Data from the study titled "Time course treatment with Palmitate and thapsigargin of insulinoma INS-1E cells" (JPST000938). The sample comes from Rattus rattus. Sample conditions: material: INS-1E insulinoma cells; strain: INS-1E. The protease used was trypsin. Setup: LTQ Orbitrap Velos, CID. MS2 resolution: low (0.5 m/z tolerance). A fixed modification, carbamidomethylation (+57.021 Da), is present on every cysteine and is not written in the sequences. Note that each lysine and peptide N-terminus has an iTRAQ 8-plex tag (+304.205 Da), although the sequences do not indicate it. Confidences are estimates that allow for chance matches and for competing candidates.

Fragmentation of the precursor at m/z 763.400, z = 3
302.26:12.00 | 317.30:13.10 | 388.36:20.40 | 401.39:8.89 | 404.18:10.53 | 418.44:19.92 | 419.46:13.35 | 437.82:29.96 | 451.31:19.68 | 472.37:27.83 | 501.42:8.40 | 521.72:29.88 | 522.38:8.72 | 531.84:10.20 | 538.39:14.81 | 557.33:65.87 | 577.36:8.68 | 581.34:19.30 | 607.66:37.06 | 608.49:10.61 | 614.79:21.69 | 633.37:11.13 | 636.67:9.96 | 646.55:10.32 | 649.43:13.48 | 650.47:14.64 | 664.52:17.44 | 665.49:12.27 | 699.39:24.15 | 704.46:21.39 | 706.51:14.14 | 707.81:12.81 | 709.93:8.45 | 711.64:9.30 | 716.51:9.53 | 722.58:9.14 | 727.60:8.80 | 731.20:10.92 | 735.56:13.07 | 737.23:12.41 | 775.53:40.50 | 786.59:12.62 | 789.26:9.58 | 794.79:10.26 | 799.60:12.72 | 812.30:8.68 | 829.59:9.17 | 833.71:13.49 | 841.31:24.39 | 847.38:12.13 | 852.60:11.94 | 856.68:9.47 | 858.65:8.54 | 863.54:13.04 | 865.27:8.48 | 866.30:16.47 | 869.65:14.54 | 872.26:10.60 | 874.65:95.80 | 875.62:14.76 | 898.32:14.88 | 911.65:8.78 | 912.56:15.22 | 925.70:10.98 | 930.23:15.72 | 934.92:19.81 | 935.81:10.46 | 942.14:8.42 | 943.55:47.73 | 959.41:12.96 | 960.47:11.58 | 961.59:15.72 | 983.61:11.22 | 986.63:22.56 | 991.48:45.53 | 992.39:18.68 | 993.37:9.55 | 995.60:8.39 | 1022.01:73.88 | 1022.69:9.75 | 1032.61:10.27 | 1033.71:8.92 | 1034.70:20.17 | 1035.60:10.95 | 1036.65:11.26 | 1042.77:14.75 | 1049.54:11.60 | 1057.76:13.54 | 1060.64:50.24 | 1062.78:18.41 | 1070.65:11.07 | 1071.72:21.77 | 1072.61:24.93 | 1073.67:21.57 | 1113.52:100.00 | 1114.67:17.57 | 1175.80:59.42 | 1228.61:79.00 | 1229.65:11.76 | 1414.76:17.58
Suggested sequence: SIQAAVSVDPFYEM[+15.9949]LAAR [0.99]
Elemental formula: C95[13C]7H162N25[15N]O31S
Share of listed intensity explained: 45%
Bonds covered: 13 of 17
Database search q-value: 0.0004
Source protein: Cytohesin-2 (Cyth2, P63035)
Protein positions: 370-387
Observed mass: 2287.178 Da
Matched peaks: y3 at 317.30; y9^2 at 557.33; y5 at 577.36; y10^2 at 614.79; b3 at 633.37; y11^2 at 664.52; b4 at 704.46; y6 at 706.51; y12^2 at 707.81; b5 at 775.53; b13^2 at 856.68; b6 at 874.65; b6 M+1 at 875.62; b14^2 at 930.23; b7-H2O at 943.55; b7 at 961.59; b15^2 at 986.63; b16^2 at 1022.01; b17^2 at 1057.76; b8 at 1060.64; y9 at 1113.52; y9 M+1 at 1114.67; b9 at 1175.80; y10 at 1228.61; y10 M+1 at 1229.65; y12 at 1414.76